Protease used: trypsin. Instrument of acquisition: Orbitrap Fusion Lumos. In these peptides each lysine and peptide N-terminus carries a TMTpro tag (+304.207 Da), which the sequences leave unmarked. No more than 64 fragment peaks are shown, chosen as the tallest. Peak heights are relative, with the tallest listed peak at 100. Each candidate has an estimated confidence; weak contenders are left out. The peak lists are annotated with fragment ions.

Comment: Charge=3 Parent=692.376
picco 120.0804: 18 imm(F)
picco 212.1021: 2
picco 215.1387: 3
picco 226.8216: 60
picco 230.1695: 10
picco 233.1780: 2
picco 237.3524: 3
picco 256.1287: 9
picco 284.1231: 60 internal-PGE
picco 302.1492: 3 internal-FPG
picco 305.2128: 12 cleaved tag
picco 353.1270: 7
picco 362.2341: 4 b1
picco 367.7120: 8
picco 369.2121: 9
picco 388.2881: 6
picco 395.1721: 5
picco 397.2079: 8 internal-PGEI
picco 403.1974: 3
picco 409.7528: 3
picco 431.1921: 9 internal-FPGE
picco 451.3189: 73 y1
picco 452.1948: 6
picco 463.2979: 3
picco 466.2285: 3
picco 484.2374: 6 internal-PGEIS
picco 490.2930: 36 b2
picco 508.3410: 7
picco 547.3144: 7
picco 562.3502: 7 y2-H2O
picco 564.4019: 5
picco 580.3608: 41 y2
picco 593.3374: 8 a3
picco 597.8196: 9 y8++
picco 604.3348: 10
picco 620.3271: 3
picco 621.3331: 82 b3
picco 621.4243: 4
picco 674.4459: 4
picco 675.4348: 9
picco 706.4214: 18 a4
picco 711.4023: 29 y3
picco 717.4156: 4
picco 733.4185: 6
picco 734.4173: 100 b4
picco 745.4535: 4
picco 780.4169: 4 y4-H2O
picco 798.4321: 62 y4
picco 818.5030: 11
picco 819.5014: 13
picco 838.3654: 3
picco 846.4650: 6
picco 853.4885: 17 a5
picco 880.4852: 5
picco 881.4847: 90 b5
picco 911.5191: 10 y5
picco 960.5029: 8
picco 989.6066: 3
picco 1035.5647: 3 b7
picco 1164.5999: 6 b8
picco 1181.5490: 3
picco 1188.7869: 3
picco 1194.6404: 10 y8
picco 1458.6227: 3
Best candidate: GQMIFPGEISMEK
ID confidence: very strong
Molecular formula: C80[13C]14H153N17[15N]4O26S2 | Monoisotopic mass: 2074.1088 Da | Bond coverage: 11 of 12 | Source protein: Adenine DNA glycosylase (mutY, Q6MHU9) | Organism: Bdellovibrio bacteriovorus | Residues the ladder does not order: P6-G7